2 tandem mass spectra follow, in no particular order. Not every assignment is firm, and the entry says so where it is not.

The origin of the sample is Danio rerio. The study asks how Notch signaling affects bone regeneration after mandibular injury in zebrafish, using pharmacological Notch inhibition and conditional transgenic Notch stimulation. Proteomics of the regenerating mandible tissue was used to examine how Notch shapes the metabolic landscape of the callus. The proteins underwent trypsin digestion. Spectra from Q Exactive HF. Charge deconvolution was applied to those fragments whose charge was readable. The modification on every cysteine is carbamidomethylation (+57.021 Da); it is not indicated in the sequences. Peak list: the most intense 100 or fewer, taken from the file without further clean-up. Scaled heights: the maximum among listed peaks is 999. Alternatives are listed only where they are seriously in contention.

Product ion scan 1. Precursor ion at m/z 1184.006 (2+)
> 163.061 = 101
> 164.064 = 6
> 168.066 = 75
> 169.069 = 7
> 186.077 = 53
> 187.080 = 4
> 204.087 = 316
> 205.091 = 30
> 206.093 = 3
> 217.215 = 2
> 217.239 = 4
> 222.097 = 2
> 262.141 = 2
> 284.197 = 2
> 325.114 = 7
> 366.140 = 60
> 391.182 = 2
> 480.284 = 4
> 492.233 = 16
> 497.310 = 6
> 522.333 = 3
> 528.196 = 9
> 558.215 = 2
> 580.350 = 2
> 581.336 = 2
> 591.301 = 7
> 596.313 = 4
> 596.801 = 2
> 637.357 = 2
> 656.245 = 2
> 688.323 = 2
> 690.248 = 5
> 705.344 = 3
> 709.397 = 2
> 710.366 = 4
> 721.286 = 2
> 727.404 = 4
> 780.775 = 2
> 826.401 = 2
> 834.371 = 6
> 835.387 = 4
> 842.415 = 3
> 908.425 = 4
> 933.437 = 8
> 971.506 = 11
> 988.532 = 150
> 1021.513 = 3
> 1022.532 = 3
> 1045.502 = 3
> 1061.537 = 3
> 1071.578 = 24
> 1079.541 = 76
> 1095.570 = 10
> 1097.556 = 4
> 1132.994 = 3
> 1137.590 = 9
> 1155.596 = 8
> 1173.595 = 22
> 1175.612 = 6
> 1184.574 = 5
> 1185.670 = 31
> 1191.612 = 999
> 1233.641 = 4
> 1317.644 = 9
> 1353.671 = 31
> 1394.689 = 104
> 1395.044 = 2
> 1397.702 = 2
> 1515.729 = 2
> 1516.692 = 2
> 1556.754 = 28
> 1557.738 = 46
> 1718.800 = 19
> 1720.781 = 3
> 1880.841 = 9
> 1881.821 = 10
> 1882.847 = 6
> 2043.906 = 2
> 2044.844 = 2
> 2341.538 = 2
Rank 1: unassigned
Precursor neutral mass: 2365.997 Da

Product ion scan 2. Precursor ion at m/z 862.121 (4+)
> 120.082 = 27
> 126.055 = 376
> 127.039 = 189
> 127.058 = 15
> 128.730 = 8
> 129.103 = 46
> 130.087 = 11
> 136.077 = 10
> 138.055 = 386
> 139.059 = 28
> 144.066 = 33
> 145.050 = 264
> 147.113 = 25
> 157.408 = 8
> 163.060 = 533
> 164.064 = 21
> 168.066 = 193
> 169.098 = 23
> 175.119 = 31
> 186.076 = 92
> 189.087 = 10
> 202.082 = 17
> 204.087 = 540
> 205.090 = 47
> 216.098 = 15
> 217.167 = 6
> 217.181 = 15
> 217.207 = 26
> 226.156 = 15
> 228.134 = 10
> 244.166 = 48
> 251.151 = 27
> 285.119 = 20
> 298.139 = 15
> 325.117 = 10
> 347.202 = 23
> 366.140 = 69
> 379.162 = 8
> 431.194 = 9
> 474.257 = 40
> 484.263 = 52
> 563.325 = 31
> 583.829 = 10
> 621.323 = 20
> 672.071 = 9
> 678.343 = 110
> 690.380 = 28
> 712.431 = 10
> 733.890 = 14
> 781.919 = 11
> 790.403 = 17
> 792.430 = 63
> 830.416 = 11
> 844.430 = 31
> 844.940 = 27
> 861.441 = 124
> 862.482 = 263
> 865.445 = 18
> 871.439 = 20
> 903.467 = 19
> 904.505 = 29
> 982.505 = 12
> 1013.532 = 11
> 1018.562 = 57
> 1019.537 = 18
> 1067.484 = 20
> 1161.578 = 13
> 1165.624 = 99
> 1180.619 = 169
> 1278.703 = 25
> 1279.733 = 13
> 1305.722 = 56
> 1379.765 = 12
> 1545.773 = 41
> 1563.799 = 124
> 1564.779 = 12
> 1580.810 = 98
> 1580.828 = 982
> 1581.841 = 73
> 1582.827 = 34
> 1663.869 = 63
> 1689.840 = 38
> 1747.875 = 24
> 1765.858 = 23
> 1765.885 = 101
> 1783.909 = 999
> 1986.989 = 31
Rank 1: N(HexNAc2Hex9)STLFNIIGHHTAR (prob. 0.90)
Modified residues: an N-glycan of composition HexNAc2Hex9 on N1; Matched intensity: 55%; Protein's organism: Danio rerio; Precursor neutral mass: 3444.455 Da
Assignments: 120.08 is imm. F; 138.06 is ox HexNAc fragment; 139.06 is ox HexNAc fragment 13C; 144.07 is ox HexNAc fragment; 168.07 is ox HexNAc-2H2O; 175.12 is y1; 186.08 is ox HexNAc-H2O; 189.09 is internal ST; 202.08 is b2; 204.09 is ox HexNAc; 205.09 is ox HexNAc 13C; 228.13 is internal NI; 285.12 is b3-H2O; 347.20 is y3; 366.14 is ox HexHexNAc; 484.26 is y4; 621.32 is y5; 678.34 is y6; 690.38 is y12 2+; 733.89 is y13 2+; 790.40 is b7; 904.51 is y8; 1018.56 is y9; 1165.62 is y10; 1278.70 is y11; 1379.77 is y12; 1580.83 is Y0; 1581.84 is Y0 13C; 1783.91 is Y1; 1986.99 is Y2